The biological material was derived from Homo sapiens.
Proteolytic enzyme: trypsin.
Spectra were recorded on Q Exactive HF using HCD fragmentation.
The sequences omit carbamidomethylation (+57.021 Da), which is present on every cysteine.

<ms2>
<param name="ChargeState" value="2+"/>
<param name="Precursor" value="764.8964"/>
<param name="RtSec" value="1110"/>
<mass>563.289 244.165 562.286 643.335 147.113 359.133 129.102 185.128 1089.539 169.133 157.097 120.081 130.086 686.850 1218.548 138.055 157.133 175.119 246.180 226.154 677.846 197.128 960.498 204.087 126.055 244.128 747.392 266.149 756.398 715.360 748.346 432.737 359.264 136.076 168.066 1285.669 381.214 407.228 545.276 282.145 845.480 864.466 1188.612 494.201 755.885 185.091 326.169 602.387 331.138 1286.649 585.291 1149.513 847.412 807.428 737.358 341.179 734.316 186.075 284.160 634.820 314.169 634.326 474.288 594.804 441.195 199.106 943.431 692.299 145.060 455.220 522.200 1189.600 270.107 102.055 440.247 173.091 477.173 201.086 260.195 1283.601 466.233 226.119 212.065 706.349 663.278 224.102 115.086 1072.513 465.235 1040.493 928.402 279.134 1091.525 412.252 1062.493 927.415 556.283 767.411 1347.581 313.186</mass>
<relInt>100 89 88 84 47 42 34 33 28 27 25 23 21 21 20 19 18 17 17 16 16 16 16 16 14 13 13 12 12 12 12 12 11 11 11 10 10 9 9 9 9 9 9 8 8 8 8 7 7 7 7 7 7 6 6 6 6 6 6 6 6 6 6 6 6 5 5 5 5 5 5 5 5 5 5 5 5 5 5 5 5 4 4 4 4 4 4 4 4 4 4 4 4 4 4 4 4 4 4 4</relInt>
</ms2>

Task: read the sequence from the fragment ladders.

Neutral precursor mass: 1527.778 Da, from m/z 764.8964 at charge 2+.

Beginning at water plus a proton (19.018), read the y ions from the C-terminus:
y1 147.113: +128.095 = K
y2 246.180: +99.067 = V
y3 359.264: +113.084 = L/I
y4 474.288: +115.024 = D
y5 602.387: +128.099 = K
y7 845.480: +243.093 = a gap that could be D + Q, or E + N, or G + W
y8 960.498: +115.018 = D
y9 1089.539: +129.041 = E
y10 1188.612: +99.073 = V
y11 1285.669: +97.057 = P
Last y -> MH+ (whole peptide): 243.12 = a gap that could be D + K, or G + W, or R + S

From the N-terminus, the b series, with one proton (1.007) as its origin:
b 157.097: +156.090 = a gap that could be R, or G + V
b 244.128: +87.031 = S
b 341.179: +97.051 = P
b 440.247: +99.068 = V
b 927.415: +487.168 = an unresolved gap
b 1283.601: +356.186 = an unresolved gap
Gap from the last b ion to MH+ - H2O: 227.17 = a gap that could be K + V

Partial sequence: [gap 156.090]SPVED[gap 243.093]KDLVK. Each L may be isoleucine.

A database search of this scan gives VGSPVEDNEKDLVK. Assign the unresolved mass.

VG weighs 156.090, for the gap of 156.090.
NE weighs 243.086, for the gap of 243.093.
Peptide mass: 1527.778 Da (calculated).

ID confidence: 99%
Identified fragments:
- y(11)^2+, 643.335
- y(1), 147.113
- a(2), 129.102
- y(9), 1089.539
- b(2), 157.097
- y(1)-NH3, 130.086
- y(12)^2+, 686.850
- y(2), 246.180
- y(12)-H2O^2+, 677.846
- y(8), 960.498
- b(3), 244.128
- int(SPV-H2O), 266.149
- y(13)^2+, 715.360
- y(3), 359.264
- y(11), 1285.669
- y(9)^2+, 545.276
- y(7), 845.480
- y(10), 1188.612
- precursor-H2O^2+, 755.885
- int(PVE), 326.169
- y(5), 602.387
- b(4), 341.179
- int(SPV), 284.160
- y(11)-NH3^2+, 634.820
- y(11)-H2O^2+, 634.326
- y(4), 474.288
- y(10)^2+, 594.804
- int(PVED), 441.195
- immonium E, 102.055
- b(5), 440.247
- b(12), 1283.601
- b(3)-H2O, 226.119
- y(13)-H2O^2+, 706.349
- y(9)-NH3, 1072.513
- a(5), 412.252
- b(9), 927.415
- a(4), 313.186